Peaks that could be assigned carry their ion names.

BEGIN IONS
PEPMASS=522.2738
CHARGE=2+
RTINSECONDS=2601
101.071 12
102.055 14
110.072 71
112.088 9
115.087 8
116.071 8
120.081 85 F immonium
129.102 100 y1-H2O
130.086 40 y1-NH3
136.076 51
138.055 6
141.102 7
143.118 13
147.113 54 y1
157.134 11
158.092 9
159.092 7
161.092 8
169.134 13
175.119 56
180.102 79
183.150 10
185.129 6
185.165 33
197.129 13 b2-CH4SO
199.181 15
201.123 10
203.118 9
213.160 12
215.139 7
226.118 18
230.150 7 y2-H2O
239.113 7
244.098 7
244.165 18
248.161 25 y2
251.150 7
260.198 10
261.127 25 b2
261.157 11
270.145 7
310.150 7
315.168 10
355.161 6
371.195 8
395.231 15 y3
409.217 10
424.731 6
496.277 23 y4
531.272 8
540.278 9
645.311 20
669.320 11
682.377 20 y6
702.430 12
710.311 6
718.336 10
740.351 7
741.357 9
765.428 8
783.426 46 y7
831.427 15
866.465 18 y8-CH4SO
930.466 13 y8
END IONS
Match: IM(+15.99)TSVTFTK
Certainty: near certain
Alternative assignments: none in contention
Error: -3.7 ppm
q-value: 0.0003
Source protein: Protein ecdysoneless homolog (ECD, O95905)
Position in protein: 258-266
Taxon: Homo sapiens
Measured neutral mass: 1042.533 Da
Stretches of unproven order: S4-V5

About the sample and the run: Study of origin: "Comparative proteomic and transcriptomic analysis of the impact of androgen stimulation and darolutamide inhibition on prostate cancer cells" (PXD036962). Organism of origin: Homo sapiens. The sample: strain: VCaP; material: prostate cancer cell line. The protease here was trypsin. Instrument and fragmentation method: Q Exactive Plus, HCD.